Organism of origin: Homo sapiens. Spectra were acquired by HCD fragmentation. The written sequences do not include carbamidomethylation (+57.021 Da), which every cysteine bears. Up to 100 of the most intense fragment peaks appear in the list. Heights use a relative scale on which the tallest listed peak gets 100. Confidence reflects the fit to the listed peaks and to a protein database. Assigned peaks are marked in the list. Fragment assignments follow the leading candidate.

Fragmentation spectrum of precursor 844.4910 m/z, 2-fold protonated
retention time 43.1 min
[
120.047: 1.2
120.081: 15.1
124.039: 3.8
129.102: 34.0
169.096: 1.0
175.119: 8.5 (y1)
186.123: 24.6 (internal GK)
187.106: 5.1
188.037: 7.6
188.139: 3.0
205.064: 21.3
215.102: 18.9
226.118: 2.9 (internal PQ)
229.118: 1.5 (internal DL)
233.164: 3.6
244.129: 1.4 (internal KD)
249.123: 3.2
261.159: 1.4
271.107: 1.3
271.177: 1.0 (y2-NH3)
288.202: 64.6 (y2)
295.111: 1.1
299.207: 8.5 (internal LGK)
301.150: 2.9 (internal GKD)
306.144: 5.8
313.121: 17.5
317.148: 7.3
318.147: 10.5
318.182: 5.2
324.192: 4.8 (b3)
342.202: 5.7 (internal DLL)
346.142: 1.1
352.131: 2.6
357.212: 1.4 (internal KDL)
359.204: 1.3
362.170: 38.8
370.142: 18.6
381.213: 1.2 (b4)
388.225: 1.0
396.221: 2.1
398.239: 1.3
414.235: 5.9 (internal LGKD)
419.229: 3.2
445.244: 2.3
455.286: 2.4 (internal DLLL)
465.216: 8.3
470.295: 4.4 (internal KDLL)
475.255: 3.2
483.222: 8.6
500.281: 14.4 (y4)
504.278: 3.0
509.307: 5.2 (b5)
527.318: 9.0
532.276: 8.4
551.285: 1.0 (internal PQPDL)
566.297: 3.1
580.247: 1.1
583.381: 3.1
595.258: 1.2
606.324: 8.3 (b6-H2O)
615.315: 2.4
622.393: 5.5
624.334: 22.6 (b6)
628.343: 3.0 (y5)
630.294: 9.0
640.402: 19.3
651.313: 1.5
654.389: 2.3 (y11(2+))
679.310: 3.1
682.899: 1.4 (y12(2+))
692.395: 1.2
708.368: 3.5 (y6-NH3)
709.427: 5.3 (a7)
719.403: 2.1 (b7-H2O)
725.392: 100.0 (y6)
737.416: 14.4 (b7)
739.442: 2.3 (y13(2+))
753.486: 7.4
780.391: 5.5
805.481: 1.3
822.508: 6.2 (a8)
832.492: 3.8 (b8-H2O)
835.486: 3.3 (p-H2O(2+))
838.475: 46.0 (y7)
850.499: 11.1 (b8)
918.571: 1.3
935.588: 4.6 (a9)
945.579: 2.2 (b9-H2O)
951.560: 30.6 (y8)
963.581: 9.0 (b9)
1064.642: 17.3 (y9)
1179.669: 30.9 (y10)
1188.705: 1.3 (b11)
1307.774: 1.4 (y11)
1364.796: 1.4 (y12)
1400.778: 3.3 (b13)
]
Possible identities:
- (pyro)-QVLGKDLLLPQPDLR, probability 99%
Theoretical neutral mass: 1686.9669 Da
Precursor error: +0.3 ppm
Explained intensity: 59%
Backbone bonds with an ion: 12 of 14
From protein: Leucine-rich alpha-2-glycoprotein (LRG1, P02750)
Residues: 225-239
Order taken from the database: Q1-V2, P12-D13